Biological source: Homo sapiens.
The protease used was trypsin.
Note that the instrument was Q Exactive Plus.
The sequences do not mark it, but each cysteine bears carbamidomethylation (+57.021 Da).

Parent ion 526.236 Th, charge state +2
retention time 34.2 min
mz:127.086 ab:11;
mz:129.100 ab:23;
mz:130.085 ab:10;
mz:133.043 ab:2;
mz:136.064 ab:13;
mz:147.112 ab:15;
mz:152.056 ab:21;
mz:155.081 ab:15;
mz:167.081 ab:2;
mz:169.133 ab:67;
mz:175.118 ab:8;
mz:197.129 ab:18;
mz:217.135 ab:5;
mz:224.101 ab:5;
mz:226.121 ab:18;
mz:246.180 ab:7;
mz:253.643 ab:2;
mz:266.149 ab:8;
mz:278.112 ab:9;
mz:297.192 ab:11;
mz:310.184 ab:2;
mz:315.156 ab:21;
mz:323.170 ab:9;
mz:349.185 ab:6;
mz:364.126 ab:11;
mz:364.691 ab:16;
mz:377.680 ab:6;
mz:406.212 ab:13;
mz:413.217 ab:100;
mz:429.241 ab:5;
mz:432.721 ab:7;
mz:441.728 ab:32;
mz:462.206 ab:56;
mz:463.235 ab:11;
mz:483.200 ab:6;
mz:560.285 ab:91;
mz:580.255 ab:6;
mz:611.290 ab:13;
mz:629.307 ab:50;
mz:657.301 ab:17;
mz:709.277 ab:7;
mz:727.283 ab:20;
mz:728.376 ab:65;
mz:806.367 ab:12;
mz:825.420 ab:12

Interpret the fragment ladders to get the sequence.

The precursor m/z of 526.236 at charge 2+ translates to a neutral mass of 1050.457 Da.

Stepping through the y ions from the C-terminus, beginning from water plus a proton (19.018):
y1 147.112: +128.094 = K
y2 246.180: +99.068 = V
y3 406.212: +160.032 = C(+57.02)
y4 463.235: +57.023 = G
y5 560.285: +97.050 = P
y6 727.283: +166.998 = S(+79.97)
Step from the last y ion to MH+: 324.18 = unidentified residues

These singly charged ions give only part of the sequence: <324.18>S[Phospho]PGCVK.

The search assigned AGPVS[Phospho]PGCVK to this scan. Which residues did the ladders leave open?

The gap of 324.18 is AGPV, calculated 324.180.
Its calculated mass is 1050.457 Da, and the precursor gives 1050.457.

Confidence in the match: 0.99
Assigned peaks: 147.11 = y1 | 246.18 = y2 | 406.21 = y3 | 463.24 = y4 | 560.29 = y5 | 727.28 = y6 | 462.21 = y8 2+ | 226.12 = b3 | 130.09 = y1-NH3 | 629.31 = y6-H3PO4 | 709.28 = y6-H2O | 315.16 = y6-H3PO4 2+ | 728.38 = y7-H3PO4 | 364.69 = y7-H3PO4 2+ | 825.42 = y8-H3PO4 | 413.22 = y8-H3PO4 2+ | 441.73 = y9-H3PO4 2+ | 127.09 = int. GP-CO | 155.08 = int. GP | 169.13 = int. PV-CO | 197.13 = int. PV | 364.13 = int. PVS[Phospho] | 133.04 = immonium C(cam)